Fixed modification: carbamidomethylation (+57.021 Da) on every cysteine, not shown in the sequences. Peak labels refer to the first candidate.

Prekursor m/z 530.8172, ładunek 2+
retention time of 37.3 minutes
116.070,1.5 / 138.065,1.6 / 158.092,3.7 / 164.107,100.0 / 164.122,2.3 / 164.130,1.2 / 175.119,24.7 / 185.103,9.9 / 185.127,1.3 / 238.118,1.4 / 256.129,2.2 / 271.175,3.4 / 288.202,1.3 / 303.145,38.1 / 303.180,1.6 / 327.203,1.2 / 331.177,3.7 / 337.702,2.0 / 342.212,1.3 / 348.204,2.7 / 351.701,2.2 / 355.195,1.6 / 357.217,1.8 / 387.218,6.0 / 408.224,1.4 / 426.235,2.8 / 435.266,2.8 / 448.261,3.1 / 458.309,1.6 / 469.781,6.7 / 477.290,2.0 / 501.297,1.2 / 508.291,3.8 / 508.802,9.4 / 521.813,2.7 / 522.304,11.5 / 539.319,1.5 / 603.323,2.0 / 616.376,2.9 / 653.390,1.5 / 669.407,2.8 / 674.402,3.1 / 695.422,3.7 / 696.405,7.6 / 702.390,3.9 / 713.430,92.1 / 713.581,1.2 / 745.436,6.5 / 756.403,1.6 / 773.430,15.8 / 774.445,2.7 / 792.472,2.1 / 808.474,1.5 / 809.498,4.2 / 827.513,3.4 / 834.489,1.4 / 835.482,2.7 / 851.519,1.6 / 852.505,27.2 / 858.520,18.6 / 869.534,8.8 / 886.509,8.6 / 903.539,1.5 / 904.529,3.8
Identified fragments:
175.119	y(1) +R
288.202	y(2) +L
458.309	y(4) +VA
616.376	y(6) +GT
713.430	y(7) +P
357.217	y(7)²⁺
869.534	y(8) +R
435.266	y(8)²⁺
348.204	b(2) +(me2)-YR
603.323	b(5) +PGT
702.390	b(6) +V
351.701	b(6)²⁺
773.430	b(7) +A
387.218	b(7)²⁺
886.509	b(8) +L
158.092	y(1)-NH3
271.175	y(2)-NH3
342.212	y(3)-NH3
695.422	y(7)-H2O
696.405	y(7)-NH3
851.519	y(8)-H2O
852.505	y(8)-NH3
331.177	b(2)-NH3
756.403	b(7)-NH3
164.107	a(1)
745.436	a(7)
858.520	a(8)
521.813	p-H2O²⁺
522.304	p-NH3²⁺
185.127	int(AL)
238.118	int(PGT-H2O)
256.129	int(PGT)
355.195	int(PGTV)
426.235	int(PGTVA)
539.319	int(PGTVAL)
Peptide call: (me2)-YRPGTVALR
Probability correct: 90%
Runners-up: nothing close
Formula: C48H81N15O12; Mass error: +0.9 ppm; Share of listed intensity explained: 76%; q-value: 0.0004; Precursor neutral mass: 1059.620 Da; Order not fixed by the main ion series: G4-T5

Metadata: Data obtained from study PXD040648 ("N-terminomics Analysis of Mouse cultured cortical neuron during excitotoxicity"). The origin of the sample is Mus musculus. The sample: strain: C57BL/6; material: primary cortical neurons (embryonic, 7 days in vitro); medium: neurobasal medium with B27; extract: N-terminal peptide enrichment (TAILS); fraction: fraction 2. enzyme=trypsin. The peptide ions were fragmented by HCD; the mass spectrometer was LTQ Orbitrap.